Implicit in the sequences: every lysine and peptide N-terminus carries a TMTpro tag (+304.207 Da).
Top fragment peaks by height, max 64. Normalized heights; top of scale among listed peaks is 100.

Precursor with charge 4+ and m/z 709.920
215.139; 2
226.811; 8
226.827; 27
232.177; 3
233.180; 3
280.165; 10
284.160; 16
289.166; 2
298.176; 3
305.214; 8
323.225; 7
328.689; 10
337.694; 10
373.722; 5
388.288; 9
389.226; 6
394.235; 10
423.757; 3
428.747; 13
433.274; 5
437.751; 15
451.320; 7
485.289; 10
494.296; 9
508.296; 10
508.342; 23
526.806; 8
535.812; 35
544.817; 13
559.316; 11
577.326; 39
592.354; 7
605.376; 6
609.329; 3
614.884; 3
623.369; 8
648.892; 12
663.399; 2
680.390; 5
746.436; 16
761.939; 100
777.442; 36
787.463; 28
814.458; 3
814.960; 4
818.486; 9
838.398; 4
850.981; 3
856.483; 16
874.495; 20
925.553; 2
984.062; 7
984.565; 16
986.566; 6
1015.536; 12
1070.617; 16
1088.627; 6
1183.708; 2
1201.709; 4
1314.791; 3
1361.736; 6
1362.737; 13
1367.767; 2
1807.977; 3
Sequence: QGSPLSLTLIPESKPGN[Deamidated]GK
Confidence: confident
Modified residues: deamidation on N17
Formula: C108[13C]21H217N25[15N]6O38
Theoretical neutral mass: 2835.6527 Da
Intensity explained: 57%
Bond coverage: 15 of 18
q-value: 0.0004
Residues the ladder does not order: G2-S3, P4-L5, P11-E12
Marked peaks: 215.139 int. LT, 280.165 int. SPL-H2O, 298.176 int. SPL, 305.214 tag ion, 389.226 y5++, 433.274 b1, 451.320 y1, 508.296 y9+++, 508.342 y2, 559.316 b3-H2O, 577.326 b3, 605.376 y6++, 623.369 y3, 648.892 y7++, 680.390 y4, 746.436 int. PESK, 761.939 y9++, 777.442 y5, 787.463 b5, 818.486 y10++, 856.483 b6-H2O, 874.495 b6, 925.553 y12++, 1070.617 b8-H2O, 1088.627 b8, 1183.708 b9-H2O, 1201.709 b9, 1314.791 b10

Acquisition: Proteolysis: trypsin. The instrument in this experiment was Orbitrap Fusion Lumos.